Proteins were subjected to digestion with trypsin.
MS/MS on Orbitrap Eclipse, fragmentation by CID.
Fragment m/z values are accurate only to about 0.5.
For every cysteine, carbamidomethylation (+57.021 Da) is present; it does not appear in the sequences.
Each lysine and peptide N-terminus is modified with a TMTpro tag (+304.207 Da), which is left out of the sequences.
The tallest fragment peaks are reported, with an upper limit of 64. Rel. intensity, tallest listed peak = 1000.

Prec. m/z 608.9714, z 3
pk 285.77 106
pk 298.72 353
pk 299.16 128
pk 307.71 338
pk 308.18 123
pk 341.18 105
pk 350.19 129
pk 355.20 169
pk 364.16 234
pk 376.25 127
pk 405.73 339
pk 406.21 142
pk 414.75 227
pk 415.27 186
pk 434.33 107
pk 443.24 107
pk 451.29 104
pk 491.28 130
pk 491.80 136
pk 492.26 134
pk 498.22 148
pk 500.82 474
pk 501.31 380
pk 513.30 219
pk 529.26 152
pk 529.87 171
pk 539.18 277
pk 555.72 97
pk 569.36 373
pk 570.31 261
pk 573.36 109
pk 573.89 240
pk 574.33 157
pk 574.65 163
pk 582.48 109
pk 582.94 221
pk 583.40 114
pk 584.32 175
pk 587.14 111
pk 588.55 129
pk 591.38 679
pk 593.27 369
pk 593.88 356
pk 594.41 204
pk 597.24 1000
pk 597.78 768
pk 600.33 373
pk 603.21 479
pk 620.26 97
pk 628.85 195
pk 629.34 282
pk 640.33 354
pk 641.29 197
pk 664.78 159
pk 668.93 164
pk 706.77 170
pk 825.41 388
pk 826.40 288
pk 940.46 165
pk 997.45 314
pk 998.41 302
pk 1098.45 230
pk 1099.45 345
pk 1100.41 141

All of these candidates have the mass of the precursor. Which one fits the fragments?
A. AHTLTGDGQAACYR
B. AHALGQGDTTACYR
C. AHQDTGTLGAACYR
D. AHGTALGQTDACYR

A, namely AHTLTGDGQAACYR. b and y ions matched to peaks: 18 for A, 9 for B, 11 for C and 9 for D.

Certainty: high, 99%
Identified fragments:
- 603.21: p-18^3
- 500.82: b7^2
- 825.41: y7
- 569.36: y4
- 593.27: b9^2
- 640.33: y5
- 307.71: b3^2
- 997.45: y9
- 1098.45: y10
- 414.75: b5^2
- 513.30: b2
- 641.29: y5+i
- 628.85: b10^2
- 584.32: b9-18^2
- 940.46: y8
- 529.26: b8^2
- 498.22: y3
- 491.80: b7-18^2
- 376.25: b1